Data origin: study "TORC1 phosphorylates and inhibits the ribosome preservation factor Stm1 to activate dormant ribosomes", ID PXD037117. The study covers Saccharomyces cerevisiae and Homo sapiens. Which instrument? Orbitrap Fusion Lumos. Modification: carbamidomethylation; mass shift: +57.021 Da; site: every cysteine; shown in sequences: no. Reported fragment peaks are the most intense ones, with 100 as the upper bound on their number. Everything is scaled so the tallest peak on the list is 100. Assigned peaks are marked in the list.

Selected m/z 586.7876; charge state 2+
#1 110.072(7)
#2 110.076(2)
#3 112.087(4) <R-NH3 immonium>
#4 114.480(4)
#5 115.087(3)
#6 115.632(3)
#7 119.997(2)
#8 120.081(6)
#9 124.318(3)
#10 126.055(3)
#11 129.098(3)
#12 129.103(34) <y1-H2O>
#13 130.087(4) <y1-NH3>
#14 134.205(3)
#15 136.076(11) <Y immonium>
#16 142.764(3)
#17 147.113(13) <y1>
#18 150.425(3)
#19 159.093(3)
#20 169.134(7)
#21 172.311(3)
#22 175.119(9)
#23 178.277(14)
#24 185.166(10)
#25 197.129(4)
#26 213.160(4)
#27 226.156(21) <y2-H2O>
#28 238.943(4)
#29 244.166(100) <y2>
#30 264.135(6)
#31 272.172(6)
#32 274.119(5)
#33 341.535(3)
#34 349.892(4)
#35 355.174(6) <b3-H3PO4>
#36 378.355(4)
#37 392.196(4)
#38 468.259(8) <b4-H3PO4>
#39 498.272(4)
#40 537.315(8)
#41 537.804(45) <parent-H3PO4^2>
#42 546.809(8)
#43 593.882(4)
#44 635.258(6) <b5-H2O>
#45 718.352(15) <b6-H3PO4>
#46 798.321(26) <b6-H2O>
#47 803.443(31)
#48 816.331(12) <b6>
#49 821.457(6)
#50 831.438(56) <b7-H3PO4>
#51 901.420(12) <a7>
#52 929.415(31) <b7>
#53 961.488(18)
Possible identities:
1. RES(ph)LSYIPK | probable
Chemical formula: C49H82N13O18P
Theoretical neutral mass: 1171.5638 Da
Share of listed intensity explained: 66%
Cleavages seen: 3 of 8
Order taken from the database: R1-Y6